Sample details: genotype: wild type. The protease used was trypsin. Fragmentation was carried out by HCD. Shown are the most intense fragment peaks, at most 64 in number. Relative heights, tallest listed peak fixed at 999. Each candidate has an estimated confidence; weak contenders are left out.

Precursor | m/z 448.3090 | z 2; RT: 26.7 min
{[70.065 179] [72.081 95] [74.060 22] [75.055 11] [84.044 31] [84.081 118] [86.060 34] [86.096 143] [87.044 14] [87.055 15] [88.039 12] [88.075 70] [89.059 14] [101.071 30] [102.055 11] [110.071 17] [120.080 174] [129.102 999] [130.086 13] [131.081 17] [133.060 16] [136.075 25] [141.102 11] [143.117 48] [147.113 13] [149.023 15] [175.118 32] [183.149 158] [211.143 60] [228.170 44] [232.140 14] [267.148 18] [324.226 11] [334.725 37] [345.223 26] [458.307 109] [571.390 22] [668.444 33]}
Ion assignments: P immonium = 70.065 | V immonium = 72.081 | K-17 immonium = 84.081 | L/I immonium = 86.096 | y1 = 175.118 | b2-17 = 211.143 | b2 = 228.170 | y2 = 232.140 | b6-17^2+ = 324.226 | y6^2+ = 334.725 | y3 = 345.223 | y4 = 458.307 | y5 = 571.390 | y6 = 668.444
Candidates, best first:
  VKPIIIGR, 0.99
Modifications: none
Explained intensity: 34%
Bonds covered: 6 of 7
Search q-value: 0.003
Measured neutral mass: 894.603 Da
Peptide ends: one end was not made by the enzyme
Order not fixed by the main ion series: V1-K2